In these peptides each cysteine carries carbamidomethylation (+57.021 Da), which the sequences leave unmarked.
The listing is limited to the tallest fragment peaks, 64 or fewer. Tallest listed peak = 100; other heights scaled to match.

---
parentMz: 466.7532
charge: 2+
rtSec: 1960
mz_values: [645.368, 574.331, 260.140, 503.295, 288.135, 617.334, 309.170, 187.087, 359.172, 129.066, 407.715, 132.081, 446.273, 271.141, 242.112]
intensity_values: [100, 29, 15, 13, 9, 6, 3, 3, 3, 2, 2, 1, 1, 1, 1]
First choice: TWAAGALSR - almost certain, 98%
Modified residues: none
Chemical formula: C41H65N13O12
Monoisotopic mass: 931.4876 Da
Share of listed intensity explained: 92%
Neutral mass: 931.492 Da
Specificity: one end was not made by the enzyme
Residues whose order the peaks leave open: T1-W2, A6-R9
Assignments: int AG 129.066, a2 260.140, int AAGA 271.141, b2 288.135, b3 359.172, y8-17^2 407.715, y4 446.273, y5 503.295, y6 574.331, y7 645.368

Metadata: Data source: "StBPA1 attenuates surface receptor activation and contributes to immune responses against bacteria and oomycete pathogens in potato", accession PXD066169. Species sampled: Solanum tuberosum. The sample: material: recombinant protein (GST-StBPA) in vitro kinase reaction; treatment: MBP-StBAK1 kinase domain. For digestion, trypsin was used. These spectra were measured on Q Exactive.